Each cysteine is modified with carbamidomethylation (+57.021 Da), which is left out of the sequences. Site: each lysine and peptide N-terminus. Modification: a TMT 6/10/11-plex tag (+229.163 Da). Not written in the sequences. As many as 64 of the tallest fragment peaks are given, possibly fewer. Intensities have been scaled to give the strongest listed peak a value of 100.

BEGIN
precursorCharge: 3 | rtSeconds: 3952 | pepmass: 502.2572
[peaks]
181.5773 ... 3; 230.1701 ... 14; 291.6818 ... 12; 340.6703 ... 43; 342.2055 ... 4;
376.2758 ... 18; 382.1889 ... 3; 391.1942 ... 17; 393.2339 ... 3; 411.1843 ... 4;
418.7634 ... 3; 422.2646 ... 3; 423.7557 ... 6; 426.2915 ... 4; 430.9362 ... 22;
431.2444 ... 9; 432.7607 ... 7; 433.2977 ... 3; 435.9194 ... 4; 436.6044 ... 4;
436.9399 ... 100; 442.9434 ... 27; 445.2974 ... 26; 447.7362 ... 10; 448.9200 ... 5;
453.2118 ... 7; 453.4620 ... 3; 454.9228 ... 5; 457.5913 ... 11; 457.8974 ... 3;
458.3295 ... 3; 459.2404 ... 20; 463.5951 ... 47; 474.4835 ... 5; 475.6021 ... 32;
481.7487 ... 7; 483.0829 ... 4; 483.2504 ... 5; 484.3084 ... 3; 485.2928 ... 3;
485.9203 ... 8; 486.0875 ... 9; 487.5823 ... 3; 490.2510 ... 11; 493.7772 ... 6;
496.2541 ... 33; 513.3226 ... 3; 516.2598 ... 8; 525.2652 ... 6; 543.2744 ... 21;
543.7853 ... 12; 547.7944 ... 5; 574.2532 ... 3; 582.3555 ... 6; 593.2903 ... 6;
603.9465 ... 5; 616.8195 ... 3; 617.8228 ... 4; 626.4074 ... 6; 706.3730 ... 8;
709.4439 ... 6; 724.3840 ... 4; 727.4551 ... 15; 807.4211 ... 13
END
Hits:
#1 T(+79.97)LSLTHS(+79.97)K	99%
Mods: phosphorylation on T1 and phosphorylation on S7
Theoretical neutral mass: 1503.7505 Da
Mass error: -0.5 ppm
Explained intensity: 42%
Protein: Nucleoside transporter 2 (PF3D7_0824400, Q8IB78)
Protein's organism: Plasmodium falciparum
Order taken from the database: L2-S3
Fragment annotation: 230.1701 [cleaved tag]; 291.6818 [y3-H3PO4^2+]; 340.6703 [y3^2+]; 342.2055 [y4-H3PO4^2+]; 376.2758 [y1]; 382.1889 [y4-H2O^2+]; 391.1942 [y4^2+]; 411.1843 [b1]; 426.2915 [b2-H3PO4]; 432.7607 [b6-H3PO4^2+]; 445.2974 [y2-H3PO4]; 447.7362 [y5^2+]; 481.7487 [b6^2+]; 496.2541 [precursor-H2O^3+]; 513.3226 [b3-H3PO4]; 516.2598 [b7-H3PO4^2+]; 525.2652 [y2-H2O]; 543.2744 [y2]; 547.7944 [y7^2+]; 582.3555 [y3-H3PO4]; 593.2903 [b3-H2O]; 626.4074 [b4-H3PO4]; 706.3730 [b4-H2O]; 724.3840 [b4]; 727.4551 [b5-H3PO4]; 807.4211 [b5-H2O]

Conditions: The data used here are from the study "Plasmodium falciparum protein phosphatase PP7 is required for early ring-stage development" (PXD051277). Biological source: Plasmodium falciparum 3D7. The sample: strain: 3D7 DiCre PP7-HA:loxP; material: schizonts (saponin-lysed parasite pellet); medium: RPMI 1640 with Albumax II in human erythrocytes; extract: SMOAC phosphopeptide enrichment, basic reversed-phase fractionation; tmt channels: vehicle (DMSO) vs rapamycin-induced PP7 disruption, 5 each; fraction: fraction 4. Protein digestion was performed with trypsin. Peptides were fragmented with CID and the spectra were recorded on Orbitrap Eclipse.